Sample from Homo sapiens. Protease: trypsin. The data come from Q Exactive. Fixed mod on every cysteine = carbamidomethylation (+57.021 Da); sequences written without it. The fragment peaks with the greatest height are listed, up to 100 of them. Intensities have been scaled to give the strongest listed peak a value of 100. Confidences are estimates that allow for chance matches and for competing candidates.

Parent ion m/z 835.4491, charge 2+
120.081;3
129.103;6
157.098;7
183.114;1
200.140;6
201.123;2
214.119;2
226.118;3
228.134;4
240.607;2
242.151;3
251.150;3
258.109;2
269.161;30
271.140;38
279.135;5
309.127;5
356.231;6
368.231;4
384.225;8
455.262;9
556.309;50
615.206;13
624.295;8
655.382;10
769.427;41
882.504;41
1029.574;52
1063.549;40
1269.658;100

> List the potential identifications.
GVNLQEFLNVTSVHL
Match confidence: 99%

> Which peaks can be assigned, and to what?
  120.08 immonium F
  129.10 a2
  157.10 b2
  183.11 int VT-18
  200.14 int NL-28
  201.12 int VT
  214.12 int VN
  228.13 int NL
  242.15 int LQ
  251.15 y2-18
  258.11 int QE
  269.16 y2
  271.14 b3
  356.23 a4
  368.23 y3
  384.23 b4
  455.26 y4
  556.31 y5
  624.30 b6-17
  655.38 y6
  769.43 y7
  882.50 y8
  1029.57 y9
  1269.66 y11-17

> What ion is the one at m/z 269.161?
The peak at m/z 269.161 is the ion y2, which here means the last 2 residues (HL), charge 1+.

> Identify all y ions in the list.
y2, y3, y4, y5, y6, y7, y8 and y9.

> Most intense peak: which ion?
The annotation at m/z 1269.658 is y11-17, which stands for the last 11 residues (QEFLNVTSVHL), charge 1+ after loss of ammonia.

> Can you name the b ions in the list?
b2, b3 and b4.